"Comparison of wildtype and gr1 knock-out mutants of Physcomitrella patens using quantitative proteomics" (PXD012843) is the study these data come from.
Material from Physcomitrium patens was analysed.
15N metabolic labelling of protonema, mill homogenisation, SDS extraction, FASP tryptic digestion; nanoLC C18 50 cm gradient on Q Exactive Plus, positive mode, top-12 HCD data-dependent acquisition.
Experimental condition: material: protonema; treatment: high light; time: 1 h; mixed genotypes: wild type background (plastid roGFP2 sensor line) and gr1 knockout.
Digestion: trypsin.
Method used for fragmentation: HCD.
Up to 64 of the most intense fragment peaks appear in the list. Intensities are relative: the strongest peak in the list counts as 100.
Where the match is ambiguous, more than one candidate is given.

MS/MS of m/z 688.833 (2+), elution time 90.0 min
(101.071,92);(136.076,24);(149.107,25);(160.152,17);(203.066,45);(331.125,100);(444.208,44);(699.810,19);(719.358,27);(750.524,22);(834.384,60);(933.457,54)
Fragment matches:
719.358 y7
834.384 y8
933.457 y9
203.066 b2
331.125 b3
444.208 b4
101.071 immonium Q
Putative IDs:
#1 SDQLVDGEGELSK [highly likely, 90%]
Mods: none; Theoretical neutral mass: 1375.6467 Da; Intensity explained: 80%; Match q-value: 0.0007; Order not shown by the fragments: S1-D2, G7-K13